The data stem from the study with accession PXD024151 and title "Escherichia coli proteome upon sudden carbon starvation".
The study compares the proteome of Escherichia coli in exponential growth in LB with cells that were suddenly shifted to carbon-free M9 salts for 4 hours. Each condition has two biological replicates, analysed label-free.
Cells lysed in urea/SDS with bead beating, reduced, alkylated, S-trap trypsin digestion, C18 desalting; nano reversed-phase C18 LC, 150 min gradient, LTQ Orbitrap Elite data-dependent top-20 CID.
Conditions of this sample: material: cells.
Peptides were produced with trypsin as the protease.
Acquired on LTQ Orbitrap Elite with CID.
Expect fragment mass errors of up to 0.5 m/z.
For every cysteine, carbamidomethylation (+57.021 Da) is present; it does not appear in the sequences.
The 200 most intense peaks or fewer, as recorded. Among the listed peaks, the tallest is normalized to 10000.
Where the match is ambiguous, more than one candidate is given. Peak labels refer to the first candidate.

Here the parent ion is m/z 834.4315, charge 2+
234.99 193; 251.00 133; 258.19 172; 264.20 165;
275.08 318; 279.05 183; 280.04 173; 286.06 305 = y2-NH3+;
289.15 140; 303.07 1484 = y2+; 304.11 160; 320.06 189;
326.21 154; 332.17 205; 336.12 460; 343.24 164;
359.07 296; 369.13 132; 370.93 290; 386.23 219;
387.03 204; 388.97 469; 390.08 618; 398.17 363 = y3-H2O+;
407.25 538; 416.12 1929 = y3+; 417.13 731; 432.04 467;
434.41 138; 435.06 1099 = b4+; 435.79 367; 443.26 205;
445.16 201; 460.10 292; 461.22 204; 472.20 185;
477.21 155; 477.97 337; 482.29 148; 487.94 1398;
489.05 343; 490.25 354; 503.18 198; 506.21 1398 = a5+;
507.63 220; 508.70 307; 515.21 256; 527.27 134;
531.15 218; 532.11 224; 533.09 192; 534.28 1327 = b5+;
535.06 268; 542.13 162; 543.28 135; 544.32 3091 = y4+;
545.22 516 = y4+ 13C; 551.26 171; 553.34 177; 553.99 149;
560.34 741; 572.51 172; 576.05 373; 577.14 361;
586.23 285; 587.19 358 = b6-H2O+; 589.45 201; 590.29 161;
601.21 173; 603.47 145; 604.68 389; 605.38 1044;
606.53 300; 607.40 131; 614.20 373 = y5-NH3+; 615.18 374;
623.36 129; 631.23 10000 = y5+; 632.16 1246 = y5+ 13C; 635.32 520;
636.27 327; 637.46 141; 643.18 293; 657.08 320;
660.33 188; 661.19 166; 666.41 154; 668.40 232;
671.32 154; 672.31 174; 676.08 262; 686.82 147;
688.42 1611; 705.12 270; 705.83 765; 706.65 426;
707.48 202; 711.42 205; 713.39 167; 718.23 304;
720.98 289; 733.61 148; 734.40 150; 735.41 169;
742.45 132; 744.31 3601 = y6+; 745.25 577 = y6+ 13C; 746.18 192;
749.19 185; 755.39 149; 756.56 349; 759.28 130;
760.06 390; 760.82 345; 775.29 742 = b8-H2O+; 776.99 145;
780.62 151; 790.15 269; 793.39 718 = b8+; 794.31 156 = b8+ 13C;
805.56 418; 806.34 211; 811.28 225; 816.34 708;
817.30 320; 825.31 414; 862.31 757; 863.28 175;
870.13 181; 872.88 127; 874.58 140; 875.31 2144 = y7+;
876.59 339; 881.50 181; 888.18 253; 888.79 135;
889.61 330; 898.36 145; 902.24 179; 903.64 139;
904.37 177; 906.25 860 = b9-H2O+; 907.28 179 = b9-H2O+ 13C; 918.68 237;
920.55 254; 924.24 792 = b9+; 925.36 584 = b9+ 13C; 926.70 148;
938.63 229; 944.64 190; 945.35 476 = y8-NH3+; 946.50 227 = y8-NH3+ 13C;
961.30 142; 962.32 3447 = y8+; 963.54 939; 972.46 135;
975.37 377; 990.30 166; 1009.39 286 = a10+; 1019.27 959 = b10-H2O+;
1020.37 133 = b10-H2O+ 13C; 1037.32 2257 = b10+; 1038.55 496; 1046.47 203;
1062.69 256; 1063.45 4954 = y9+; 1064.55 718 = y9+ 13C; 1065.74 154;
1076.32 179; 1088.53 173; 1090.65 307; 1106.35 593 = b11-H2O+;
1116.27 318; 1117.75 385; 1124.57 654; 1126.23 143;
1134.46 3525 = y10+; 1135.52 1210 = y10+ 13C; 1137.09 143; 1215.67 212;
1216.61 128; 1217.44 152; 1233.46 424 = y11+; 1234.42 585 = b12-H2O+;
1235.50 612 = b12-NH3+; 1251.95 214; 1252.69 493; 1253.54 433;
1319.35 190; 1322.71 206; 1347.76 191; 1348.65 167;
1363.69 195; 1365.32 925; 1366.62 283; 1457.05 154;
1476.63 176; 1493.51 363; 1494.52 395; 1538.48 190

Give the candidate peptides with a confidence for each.
VGYDVATSMISQLQR [99%]

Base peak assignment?
m/z 631.23 is labelled y5+, which refers to the last 5 residues (SQLQR), charge 1+.

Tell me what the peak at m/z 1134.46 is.
The peak at m/z 1134.46 is assigned to y10+, which represents the last 10 residues (ATSMISQLQR), charge 1+.